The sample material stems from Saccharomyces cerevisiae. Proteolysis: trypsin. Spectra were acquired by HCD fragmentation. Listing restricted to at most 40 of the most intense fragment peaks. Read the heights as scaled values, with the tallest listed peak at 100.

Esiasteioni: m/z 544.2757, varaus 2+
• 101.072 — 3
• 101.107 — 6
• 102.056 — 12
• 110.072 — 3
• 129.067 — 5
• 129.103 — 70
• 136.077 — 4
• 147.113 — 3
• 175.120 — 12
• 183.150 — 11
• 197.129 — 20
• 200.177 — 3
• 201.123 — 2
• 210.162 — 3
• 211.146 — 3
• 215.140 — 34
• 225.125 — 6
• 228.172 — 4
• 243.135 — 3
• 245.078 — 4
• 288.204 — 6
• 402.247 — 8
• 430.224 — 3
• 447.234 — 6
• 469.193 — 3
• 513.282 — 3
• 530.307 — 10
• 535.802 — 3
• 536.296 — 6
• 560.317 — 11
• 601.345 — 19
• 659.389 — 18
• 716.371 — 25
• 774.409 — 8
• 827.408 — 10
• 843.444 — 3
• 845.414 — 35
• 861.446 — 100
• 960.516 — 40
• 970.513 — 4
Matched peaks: 101.072 imm. Q, 102.056 a1, 175.120 y1, 215.140 a2, 225.125 b2-H2O, 243.135 b2, 288.204 y2, 402.247 y3, 469.193 b4-H2O, 513.282 y4-NH3, 530.307 y4, 601.345 y5, 716.371 y6, 827.408 y7-H2O, 845.414 y7
Candidates, best first:
* EIEDAQNIR (99%)
Modifications: none; Chemical formula: C44H74N14O18; Share of listed intensity explained: 36%; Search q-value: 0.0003; Protein: External NADH-ubiquinone oxidoreductase 2, mitochondrial (NDE2, Q07500); Residues: 228-236; Precursor neutral mass: 1086.537 Da; Residues whose order the peaks leave open: E1-I2
Probably mixed in: KVSDVLNASR/2 at m/z 544.81, with 228.172 b2, 447.234 y4, 560.317 y5, 659.389 y6, 774.409 y7, 861.446 y8, 960.516 y9